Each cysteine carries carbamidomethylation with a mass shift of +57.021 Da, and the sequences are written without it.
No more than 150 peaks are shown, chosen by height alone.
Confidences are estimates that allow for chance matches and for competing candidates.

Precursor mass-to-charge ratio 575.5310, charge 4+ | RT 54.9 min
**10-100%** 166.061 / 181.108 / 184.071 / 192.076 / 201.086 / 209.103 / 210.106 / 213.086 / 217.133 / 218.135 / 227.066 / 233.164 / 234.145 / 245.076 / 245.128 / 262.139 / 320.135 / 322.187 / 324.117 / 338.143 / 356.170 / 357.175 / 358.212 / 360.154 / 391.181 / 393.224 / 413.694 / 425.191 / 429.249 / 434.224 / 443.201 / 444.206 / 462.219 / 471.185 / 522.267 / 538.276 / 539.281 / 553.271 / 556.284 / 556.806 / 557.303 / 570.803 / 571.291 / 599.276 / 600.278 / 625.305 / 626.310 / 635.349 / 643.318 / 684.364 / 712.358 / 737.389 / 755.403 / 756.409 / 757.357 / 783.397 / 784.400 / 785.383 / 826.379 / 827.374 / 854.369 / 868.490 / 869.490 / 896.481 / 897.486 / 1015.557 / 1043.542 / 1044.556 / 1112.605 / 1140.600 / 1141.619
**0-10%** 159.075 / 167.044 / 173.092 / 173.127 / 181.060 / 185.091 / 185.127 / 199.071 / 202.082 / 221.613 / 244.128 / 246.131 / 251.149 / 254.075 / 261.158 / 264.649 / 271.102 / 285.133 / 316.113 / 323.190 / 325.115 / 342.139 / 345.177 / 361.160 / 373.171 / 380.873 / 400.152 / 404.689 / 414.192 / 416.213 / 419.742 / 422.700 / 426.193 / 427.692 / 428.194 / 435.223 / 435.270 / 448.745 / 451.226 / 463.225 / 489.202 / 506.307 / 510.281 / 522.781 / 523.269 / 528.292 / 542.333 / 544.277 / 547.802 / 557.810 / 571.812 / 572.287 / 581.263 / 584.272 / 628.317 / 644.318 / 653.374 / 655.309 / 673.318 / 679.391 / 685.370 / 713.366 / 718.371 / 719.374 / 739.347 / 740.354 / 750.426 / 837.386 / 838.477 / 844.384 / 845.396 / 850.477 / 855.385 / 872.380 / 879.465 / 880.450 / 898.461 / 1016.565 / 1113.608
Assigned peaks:
262.14: y2
391.18: y3
462.22: y4
599.28: y5
712.36: y6
783.40: y7
896.48: y8
448.75: y8^2
1043.54: y9
1140.60: y10
570.80: y10^2
380.87: y10^3
628.32: y11^2
209.10: b2
356.17: b3
443.20: b4
556.28: b5
643.32: b6
757.36: b7
844.38: b8
422.70: b8^2
244.13: y2-H2O
373.17: y3-H2O
444.21: y4-H2O
581.26: y5-H2O
425.19: b4-H2O
538.28: b5-H2O
625.31: b6-H2O
739.35: b7-H2O
826.38: b8-H2O
413.69: b8-H2O^2
181.11: a2
528.29: a5
159.08: internal SA
173.09: internal AE-CO
184.07: internal SN-H2O
185.09: internal DP-CO
185.13: internal IA
201.09: internal AE
202.08: internal SN
213.09: internal DP
217.13: internal PF-CO
227.07: internal ED-H2O
233.16: internal FI-CO
245.08: internal ED
245.13: internal PF
251.15: internal IH
261.16: internal FI
285.13: internal HF
316.11: internal AED
320.14: internal HAE-H2O
322.19: internal AIH
338.14: internal HAE
358.21: internal PFI
360.15: internal DPF
393.22: internal AIHA
429.25: internal PFIA
435.22: internal FSIS
435.27: internal IAIH
451.23: internal IHAE
542.33: internal PFIAI
679.39: internal PFIAIH
210.11: b2 M+1
218.14: internal PF-CO M+1
246.13: internal PF M+1
323.19: internal AIH M+1
357.18: b3 M+1
361.16: internal DPF M+1
426.19: b4-H2O M+1
463.23: y4 M+1
539.28: b5-H2O M+1
600.28: y5 M+1
626.31: b6-H2O M+1
644.32: b6 M+1
713.37: y6 M+1
740.35: b7-H2O M+1
784.40: y7 M+1
897.49: y8 M+1
Best candidate: AHFSISNSAEDPFIAIHAES(fo)K
How sure: probable, 90%
Explained intensity: 65%; Bond coverage: 17 of 20; Precursor neutral mass: 2298.095 Da; Residues whose order the peaks leave open: A1-H2, A9-E10, S20-K21

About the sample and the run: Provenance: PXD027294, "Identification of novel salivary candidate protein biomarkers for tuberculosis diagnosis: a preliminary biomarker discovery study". The analysed material came from Homo sapiens. Experimental condition: material: saliva. The peptides come from proteins digested with trypsin. Instrument used: Q Exactive. Fragmentation used: HCD.